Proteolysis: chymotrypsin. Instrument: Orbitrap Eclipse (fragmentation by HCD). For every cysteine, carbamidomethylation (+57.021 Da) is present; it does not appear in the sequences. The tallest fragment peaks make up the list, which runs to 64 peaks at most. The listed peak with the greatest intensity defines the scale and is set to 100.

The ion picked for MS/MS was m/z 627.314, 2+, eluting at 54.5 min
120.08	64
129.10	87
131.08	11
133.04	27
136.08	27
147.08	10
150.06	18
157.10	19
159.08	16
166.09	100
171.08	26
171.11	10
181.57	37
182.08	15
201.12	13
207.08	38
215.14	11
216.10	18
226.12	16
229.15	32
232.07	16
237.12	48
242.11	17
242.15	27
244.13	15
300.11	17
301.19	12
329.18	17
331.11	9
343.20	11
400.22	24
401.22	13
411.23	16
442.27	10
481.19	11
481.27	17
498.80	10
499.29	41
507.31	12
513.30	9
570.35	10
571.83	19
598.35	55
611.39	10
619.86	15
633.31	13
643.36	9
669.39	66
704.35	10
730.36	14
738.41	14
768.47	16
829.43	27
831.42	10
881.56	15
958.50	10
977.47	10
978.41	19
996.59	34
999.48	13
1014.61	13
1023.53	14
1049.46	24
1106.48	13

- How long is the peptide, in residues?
  It contains 12 residues.

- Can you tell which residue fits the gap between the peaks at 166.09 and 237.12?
  Taking the difference yields 71.03, in agreement with alanine (A), residue mass 71.04.

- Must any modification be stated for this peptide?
  No, none to report.

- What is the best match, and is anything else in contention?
  #1 GVDKVVACTSAF 99%

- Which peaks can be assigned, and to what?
  166.09 [y1] | 129.10 [a2] | 669.39 [b7] | 120.08 [Imm-F] | 598.35 [b6] | 237.12 [y2] | 499.29 [b5] | 829.43 [b8] | 133.04 [Imm-C(cam)] | 400.22 [b4] | 157.10 [b2] | 481.27 [b5-H2O] | 159.08 [internal SA] | 232.07 [internal AC] | 244.13 [a3] | 999.48 [b10-H2O] | 343.20 [internal VDK] | 131.08 [internal SA-CO] | 171.11 [internal VA] | 442.27 [internal VDKV]

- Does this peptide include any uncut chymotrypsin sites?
  No missed sites.

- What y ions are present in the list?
  y1 and y2.